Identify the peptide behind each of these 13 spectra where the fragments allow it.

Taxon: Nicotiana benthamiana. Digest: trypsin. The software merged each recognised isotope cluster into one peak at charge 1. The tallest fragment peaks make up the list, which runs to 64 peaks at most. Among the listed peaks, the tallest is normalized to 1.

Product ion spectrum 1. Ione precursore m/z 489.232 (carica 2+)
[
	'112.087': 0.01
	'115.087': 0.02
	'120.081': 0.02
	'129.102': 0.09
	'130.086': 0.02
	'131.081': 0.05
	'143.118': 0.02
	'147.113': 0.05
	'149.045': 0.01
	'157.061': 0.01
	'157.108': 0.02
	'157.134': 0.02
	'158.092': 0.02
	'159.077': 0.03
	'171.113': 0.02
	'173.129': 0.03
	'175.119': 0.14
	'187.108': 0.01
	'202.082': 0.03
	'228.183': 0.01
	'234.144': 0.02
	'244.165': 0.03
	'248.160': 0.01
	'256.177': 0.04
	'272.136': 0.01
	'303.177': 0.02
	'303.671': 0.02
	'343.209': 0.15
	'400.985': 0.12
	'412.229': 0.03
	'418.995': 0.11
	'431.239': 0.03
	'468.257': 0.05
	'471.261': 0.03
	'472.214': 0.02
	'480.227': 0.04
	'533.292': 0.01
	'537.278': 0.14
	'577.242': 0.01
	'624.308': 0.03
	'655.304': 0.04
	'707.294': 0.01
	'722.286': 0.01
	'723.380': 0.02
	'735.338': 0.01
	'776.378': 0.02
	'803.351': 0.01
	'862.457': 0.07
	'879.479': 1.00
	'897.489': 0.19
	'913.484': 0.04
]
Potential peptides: none found

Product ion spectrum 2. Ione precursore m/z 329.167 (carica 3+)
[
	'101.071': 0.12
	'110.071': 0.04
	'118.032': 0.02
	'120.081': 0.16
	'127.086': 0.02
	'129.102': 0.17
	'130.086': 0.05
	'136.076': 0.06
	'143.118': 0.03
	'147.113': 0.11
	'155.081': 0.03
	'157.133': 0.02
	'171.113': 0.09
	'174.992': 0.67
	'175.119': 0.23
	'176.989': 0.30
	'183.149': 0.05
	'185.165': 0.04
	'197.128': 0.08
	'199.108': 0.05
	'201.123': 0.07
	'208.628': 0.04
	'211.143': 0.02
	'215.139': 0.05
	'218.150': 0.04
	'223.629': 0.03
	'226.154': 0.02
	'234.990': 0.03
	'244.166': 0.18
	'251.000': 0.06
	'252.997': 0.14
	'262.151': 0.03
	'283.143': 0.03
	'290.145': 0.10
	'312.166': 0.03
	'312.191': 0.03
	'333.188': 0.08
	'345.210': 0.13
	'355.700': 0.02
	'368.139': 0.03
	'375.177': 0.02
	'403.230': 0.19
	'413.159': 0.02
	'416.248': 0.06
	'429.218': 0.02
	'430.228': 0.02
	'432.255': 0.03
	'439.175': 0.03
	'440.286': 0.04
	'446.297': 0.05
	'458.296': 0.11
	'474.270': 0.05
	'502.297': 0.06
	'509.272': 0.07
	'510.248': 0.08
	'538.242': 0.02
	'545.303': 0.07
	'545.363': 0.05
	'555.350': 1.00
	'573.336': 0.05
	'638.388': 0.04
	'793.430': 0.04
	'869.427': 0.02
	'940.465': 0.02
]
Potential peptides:
- QAM(+15.99)HVLDR (prob. 0.75)
Peak assignments:
101.071	a1
110.071	immonium H
175.119	y1
290.145	y2
403.230	y3
429.218	y7 2+
502.297	y4
793.430	y7-CH4SO

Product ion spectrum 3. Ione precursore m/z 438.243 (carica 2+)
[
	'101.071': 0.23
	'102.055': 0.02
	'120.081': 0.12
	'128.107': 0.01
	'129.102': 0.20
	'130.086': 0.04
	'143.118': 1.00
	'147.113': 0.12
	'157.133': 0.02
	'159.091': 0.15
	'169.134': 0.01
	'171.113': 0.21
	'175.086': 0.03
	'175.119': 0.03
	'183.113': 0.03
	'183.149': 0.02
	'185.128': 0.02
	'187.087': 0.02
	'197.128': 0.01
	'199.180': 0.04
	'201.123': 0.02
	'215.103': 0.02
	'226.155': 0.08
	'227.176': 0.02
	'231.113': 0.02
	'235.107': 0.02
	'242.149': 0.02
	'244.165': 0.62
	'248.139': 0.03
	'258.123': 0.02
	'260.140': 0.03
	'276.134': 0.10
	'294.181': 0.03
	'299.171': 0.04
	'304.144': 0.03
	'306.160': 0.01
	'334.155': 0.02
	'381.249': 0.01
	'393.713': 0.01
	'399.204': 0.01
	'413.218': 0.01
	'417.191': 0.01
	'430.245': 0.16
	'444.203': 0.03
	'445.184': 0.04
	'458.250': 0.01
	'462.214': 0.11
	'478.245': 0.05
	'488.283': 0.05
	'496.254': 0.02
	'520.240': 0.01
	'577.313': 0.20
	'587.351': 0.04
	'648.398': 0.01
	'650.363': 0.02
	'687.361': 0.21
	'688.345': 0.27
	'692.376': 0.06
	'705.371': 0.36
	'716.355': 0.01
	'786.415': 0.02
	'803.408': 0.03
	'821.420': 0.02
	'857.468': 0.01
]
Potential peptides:
- GLQFWPK (prob. 0.80)
Peak assignments:
101.071	immonium Q
120.081	immonium F
129.102	y1-H2O
130.086	y1-NH3
143.118	a2
147.113	y1
159.091	immonium W
171.113	b2
226.155	y2-H2O
242.149	LQ internal
244.165	y2
248.139	QF-CO internal
276.134	QF internal
299.171	b3
306.160	FW-CO internal
334.155	FW internal
413.218	y3-NH3
430.245	y3
462.214	QFW internal
577.313	y4
688.345	y5-NH3
705.371	y5

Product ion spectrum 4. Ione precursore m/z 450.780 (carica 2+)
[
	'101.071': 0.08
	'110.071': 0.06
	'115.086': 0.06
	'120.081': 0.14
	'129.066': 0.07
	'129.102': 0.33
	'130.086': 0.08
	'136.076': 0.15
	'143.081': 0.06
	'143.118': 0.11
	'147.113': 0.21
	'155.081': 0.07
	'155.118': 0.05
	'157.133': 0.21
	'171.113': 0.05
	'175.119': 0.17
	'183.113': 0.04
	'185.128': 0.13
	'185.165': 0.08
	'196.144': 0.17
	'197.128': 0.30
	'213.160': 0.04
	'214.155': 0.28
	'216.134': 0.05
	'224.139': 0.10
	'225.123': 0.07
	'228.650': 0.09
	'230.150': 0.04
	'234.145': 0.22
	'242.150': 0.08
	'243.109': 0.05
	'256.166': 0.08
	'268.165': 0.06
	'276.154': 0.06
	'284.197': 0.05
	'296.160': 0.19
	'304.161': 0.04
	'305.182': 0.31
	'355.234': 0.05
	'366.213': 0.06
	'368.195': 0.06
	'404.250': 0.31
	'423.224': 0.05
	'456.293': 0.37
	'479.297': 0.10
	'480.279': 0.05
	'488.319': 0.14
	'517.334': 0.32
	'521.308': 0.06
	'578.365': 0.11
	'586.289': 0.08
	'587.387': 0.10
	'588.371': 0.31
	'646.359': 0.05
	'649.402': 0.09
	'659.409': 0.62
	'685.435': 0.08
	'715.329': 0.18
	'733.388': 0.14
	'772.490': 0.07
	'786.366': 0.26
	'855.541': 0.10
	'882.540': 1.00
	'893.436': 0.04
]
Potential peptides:
- QLAALVASK (prob. 0.99)
Peak assignments:
101.071	a1
115.086	AA-CO internal
129.102	y1-H2O
130.086	y1-NH3
143.081	AA internal
143.118	VA-CO internal
147.113	y1
157.133	LA-CO internal
171.113	VA internal
185.128	LA internal
185.165	LV-CO internal
213.160	LV internal
214.155	a2
216.134	y2-H2O
224.139	b2-H2O
225.123	b2-NH3
234.145	y2
242.150	b2
256.166	LAA internal
284.197	ALV internal
296.160	b3-NH3
305.182	y3
355.234	AALV internal
366.213	b4-H2O
404.250	y4
479.297	b5-H2O
480.279	b5-NH3
517.334	y5
578.365	b6-H2O
588.371	y6
649.402	b7-H2O
659.409	y7
772.490	y8

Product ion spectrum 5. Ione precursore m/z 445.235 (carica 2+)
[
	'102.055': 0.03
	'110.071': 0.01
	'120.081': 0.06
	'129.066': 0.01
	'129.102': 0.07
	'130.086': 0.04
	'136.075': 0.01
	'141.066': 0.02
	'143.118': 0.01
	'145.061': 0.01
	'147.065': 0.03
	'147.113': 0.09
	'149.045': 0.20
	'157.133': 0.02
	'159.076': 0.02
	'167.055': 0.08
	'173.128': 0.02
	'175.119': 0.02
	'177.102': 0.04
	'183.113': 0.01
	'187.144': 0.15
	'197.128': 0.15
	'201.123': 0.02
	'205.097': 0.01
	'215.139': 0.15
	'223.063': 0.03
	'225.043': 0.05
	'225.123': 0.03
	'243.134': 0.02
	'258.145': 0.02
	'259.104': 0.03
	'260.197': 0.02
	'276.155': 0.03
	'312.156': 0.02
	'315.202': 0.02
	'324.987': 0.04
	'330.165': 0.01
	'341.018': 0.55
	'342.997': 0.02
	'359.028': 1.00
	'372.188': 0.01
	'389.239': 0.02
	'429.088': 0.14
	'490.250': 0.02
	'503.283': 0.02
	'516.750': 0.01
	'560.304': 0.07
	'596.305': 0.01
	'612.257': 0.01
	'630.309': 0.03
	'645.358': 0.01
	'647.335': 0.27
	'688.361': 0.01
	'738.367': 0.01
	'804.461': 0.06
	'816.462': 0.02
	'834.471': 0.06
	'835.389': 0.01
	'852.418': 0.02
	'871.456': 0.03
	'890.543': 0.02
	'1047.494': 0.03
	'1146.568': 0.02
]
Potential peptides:
- ELSGNLEK (prob. 0.98)
Peak assignments:
102.055	a1
129.102	y1-H2O
130.086	y1-NH3
147.113	y1
215.139	a2
225.123	b2-H2O
243.134	b2
258.145	y2-H2O
259.104	SGN internal
276.155	y2
312.156	b3-H2O
330.165	b3
372.188	LSGN internal
389.239	y3
503.283	y4
560.304	y5
596.305	b6-H2O
630.309	y6-NH3
647.335	y6

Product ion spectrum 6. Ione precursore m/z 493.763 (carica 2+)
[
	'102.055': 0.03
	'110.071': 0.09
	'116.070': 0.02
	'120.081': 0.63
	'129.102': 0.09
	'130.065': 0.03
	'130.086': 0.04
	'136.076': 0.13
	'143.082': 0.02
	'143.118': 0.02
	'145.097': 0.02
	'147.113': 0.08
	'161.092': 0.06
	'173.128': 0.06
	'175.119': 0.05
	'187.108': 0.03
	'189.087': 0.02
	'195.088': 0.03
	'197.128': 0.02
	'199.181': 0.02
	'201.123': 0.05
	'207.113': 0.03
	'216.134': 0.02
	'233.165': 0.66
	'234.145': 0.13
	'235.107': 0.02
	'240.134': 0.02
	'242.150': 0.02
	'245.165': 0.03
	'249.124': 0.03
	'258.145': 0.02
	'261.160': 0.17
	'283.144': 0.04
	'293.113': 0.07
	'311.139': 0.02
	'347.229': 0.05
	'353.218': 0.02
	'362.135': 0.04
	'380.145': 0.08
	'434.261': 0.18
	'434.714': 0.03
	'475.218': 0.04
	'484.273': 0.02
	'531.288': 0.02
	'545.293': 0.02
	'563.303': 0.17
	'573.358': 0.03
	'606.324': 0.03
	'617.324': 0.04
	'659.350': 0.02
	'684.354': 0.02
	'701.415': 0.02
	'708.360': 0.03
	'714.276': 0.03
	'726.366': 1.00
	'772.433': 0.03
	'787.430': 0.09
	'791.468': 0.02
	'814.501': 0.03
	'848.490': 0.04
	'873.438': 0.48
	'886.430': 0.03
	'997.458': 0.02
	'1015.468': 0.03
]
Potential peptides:
- LFYESLSK (prob. 0.98)
Peak assignments:
102.055	immonium E
120.081	immonium F
129.102	y1-H2O
130.086	y1-NH3
136.076	immonium Y
147.113	y1
173.128	SL-CO internal
201.123	SL internal
216.134	y2-H2O
233.165	a2
234.145	y2
261.160	b2
283.144	FY-CO internal
293.113	YE internal
311.139	FY internal
347.229	y3
362.135	YES-H2O internal
380.145	YES internal
434.261	y4
545.293	y5-H2O
563.303	y5
708.360	y6-H2O
726.366	y6
873.438	y7

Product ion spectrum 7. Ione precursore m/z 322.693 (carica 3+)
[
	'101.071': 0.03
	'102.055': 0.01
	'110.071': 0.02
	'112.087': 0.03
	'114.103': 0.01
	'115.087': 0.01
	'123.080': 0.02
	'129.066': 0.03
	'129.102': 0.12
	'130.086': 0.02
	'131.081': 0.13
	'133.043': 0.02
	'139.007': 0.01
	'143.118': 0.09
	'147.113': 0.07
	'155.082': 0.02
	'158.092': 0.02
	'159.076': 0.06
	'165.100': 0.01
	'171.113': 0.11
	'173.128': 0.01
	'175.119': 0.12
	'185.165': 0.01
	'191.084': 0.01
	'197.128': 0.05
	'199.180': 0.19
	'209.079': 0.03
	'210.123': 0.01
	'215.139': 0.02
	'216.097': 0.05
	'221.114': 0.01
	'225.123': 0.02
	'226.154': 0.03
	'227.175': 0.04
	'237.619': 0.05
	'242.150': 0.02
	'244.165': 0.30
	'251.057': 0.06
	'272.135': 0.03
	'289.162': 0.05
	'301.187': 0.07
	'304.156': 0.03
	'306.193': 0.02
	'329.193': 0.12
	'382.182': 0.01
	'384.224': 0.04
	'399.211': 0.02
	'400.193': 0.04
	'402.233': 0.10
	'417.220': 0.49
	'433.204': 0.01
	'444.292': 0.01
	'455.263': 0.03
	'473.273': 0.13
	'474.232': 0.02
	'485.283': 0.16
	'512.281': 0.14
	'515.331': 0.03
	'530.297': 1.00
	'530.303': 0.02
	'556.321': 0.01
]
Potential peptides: unassigned

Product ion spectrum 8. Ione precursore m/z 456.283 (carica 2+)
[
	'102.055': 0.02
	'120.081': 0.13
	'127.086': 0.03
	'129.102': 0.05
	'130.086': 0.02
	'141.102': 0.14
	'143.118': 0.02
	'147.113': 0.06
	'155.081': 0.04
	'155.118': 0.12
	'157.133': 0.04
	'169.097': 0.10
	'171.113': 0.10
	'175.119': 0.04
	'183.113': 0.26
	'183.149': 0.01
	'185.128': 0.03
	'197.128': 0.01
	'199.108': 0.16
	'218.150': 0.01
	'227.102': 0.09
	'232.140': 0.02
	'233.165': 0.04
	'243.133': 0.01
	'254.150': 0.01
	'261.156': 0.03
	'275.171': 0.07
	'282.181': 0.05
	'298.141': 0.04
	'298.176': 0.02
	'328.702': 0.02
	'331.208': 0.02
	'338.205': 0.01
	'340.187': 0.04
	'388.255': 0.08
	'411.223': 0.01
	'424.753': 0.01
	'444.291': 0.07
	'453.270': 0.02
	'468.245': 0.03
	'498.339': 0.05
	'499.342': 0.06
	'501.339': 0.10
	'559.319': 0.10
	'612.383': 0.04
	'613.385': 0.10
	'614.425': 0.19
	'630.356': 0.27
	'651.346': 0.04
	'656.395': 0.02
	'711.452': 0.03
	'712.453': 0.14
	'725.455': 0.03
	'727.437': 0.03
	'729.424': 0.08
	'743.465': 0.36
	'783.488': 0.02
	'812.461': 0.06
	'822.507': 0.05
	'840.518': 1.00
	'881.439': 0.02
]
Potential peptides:
- APELLLGAK (prob. 0.99)
Peak assignments:
102.055	immonium E
129.102	y1-H2O
130.086	y1-NH3
141.102	a2
143.118	LG-CO internal
147.113	y1
169.097	b2
171.113	LG internal
199.108	PE-CO internal
218.150	y2
227.102	PE internal
243.133	EL internal
275.171	y3
298.141	b3
340.187	PEL internal
388.255	y4
411.223	b4
453.270	PELL internal
501.339	y5
614.425	y6
725.455	y7-H2O
743.465	y7
822.507	y8-H2O
840.518	y8

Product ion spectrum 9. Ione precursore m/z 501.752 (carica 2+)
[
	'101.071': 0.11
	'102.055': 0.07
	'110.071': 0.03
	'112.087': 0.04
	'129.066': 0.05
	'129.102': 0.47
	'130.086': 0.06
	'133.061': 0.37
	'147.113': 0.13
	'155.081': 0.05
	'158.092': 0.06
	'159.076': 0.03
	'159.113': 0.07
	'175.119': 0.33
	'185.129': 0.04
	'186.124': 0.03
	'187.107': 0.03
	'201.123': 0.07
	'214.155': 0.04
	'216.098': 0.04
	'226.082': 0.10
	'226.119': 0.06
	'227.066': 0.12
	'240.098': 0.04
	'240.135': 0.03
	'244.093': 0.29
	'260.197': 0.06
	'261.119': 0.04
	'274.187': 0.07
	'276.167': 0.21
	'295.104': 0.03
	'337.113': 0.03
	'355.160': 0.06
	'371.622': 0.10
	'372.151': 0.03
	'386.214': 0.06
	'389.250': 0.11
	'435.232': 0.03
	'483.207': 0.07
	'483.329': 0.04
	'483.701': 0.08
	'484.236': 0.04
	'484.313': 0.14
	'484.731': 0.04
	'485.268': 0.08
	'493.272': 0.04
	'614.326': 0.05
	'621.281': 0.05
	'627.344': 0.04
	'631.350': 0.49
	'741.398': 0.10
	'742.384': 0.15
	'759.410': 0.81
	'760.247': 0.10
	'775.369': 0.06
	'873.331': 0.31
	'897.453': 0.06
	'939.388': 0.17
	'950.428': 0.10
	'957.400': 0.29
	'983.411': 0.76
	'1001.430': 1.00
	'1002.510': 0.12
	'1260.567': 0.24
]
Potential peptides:
- DQQQNLTR (prob. 0.80)
Peak assignments:
101.071	immonium Q
112.087	immonium R-NH3
158.092	y1-NH3
175.119	y1
216.098	a2
226.082	b2-H2O
227.066	b2-NH3
244.093	b2
276.167	y2
372.151	b3
389.250	y3
435.232	y7-H2O 2+
614.326	y5-NH3
631.350	y5
741.398	y6-H2O
742.384	y6-NH3
759.410	y6

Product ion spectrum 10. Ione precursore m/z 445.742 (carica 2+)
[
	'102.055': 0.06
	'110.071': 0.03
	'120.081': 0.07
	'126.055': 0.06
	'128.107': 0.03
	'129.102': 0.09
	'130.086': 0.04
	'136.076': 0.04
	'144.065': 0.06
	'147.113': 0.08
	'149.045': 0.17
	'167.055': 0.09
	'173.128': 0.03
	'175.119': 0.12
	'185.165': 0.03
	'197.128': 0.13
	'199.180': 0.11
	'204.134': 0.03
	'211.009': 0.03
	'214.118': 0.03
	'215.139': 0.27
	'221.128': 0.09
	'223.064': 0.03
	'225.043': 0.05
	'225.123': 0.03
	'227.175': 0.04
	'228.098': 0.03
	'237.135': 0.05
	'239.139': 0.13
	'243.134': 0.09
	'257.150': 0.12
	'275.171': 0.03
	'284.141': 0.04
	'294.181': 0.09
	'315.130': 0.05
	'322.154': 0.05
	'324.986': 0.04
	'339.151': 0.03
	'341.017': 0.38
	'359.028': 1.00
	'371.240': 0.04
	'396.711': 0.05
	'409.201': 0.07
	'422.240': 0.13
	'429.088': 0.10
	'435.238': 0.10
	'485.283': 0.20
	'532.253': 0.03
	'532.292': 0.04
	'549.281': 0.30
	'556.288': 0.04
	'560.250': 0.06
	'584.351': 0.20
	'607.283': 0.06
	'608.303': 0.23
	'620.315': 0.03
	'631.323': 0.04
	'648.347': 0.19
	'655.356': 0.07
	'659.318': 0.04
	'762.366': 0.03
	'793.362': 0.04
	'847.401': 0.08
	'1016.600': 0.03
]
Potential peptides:
- ELVNLM(+15.99)R (prob. 0.90)
Peak assignments:
102.055	a1
175.119	y1
215.139	a2
225.123	b2-H2O
243.134	b2
322.154	y2
371.240	y3-CH4SO
435.238	y3
485.283	y4-CH4SO
532.253	y4-NH3
549.281	y4
584.351	y5-CH4SO
631.323	y5-NH3
648.347	y5

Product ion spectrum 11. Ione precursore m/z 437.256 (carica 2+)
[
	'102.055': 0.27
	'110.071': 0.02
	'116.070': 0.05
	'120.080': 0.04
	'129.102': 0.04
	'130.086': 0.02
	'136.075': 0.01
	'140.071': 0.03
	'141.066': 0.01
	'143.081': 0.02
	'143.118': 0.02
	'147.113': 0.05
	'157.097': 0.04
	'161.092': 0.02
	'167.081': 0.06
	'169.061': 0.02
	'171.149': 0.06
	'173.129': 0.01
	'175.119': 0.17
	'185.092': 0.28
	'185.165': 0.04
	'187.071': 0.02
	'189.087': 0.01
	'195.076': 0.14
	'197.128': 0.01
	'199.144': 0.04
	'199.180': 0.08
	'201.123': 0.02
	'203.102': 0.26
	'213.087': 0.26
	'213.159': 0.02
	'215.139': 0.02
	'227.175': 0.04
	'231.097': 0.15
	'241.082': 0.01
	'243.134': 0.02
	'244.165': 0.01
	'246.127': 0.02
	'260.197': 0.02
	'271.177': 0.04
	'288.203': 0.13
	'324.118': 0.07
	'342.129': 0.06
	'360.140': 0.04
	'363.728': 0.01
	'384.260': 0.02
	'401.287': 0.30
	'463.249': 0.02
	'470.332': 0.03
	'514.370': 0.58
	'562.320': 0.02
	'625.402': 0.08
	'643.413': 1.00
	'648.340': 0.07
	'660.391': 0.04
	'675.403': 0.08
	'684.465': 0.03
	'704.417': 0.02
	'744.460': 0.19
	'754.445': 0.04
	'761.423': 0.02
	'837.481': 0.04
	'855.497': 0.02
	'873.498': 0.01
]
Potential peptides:
- ETEIILR (prob. 0.70)
Peak assignments:
102.055	a1
175.119	y1
199.180	II-CO internal
203.102	a2
213.087	b2-H2O
215.139	EI-CO internal
227.175	II internal
231.097	b2
243.134	EI internal
271.177	y2-NH3
288.203	y2
342.129	b3-H2O
360.140	b3
363.728	y6-H2O 2+
384.260	y3-NH3
401.287	y3
514.370	y4
625.402	y5-H2O
643.413	y5
744.460	y6
873.498	p

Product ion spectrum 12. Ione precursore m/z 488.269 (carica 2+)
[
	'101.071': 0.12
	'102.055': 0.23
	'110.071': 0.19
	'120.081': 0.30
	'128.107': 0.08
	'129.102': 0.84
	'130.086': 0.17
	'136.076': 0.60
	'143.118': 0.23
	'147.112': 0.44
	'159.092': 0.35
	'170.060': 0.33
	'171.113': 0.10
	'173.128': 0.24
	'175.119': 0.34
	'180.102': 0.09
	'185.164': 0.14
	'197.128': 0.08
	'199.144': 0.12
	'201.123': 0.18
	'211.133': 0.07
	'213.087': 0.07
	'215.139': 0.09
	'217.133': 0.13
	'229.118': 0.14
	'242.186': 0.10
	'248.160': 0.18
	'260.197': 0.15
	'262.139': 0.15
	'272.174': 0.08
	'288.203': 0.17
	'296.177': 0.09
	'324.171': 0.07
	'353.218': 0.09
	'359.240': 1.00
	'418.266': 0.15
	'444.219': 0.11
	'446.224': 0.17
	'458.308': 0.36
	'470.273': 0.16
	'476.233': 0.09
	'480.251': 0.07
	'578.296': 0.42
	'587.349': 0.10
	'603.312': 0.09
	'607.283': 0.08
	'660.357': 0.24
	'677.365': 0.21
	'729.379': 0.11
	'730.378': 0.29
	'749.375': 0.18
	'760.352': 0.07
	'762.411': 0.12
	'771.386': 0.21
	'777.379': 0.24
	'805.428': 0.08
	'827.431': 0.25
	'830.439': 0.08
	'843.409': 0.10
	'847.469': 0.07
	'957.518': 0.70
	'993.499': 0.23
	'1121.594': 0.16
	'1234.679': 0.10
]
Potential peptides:
- QGLVC(+57.02)GLTK (prob. 0.95)
Peak assignments:
101.071	a1
129.102	y1-H2O
130.086	y1-NH3
147.112	y1
201.123	y4-NH3 2+
248.160	y2
418.266	y4
578.296	y5
677.365	y6
830.439	y8-NH3
847.469	y8

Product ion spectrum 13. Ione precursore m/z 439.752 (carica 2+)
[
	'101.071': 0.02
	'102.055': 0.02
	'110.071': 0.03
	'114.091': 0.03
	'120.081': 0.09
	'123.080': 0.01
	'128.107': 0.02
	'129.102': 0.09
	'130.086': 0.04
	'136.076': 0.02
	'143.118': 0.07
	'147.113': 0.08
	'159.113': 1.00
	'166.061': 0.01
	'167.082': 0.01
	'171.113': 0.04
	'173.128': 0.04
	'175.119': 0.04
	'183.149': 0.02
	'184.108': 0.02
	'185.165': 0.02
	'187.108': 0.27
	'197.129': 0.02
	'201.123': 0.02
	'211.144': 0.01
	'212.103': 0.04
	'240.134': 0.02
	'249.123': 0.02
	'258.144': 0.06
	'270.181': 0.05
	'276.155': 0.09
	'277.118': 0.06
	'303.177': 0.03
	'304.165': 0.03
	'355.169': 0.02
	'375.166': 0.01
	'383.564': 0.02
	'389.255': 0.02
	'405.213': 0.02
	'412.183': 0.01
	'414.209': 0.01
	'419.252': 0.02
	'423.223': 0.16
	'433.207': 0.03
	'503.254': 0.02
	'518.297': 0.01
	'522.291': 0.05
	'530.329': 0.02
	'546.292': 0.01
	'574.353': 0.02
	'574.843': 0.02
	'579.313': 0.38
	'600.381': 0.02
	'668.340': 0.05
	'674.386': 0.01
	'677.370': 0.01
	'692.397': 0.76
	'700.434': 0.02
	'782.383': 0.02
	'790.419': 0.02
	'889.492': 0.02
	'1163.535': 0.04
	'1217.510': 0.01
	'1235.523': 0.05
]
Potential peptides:
- SVIGVFEK (prob. 0.98)
Peak assignments:
102.055	immonium E
120.081	immonium F
129.102	y1-H2O
130.086	y1-NH3
143.118	IG-CO internal
147.113	y1
159.113	a2
171.113	IG internal
187.108	b2
249.123	FE-CO internal
258.144	y2-H2O
270.181	VIG internal
276.155	y2
277.118	FE internal
304.165	GVF internal
405.213	y3-H2O
423.223	y3
433.207	GVFE internal
522.291	y4
579.313	y5
674.386	y6-H2O
692.397	y6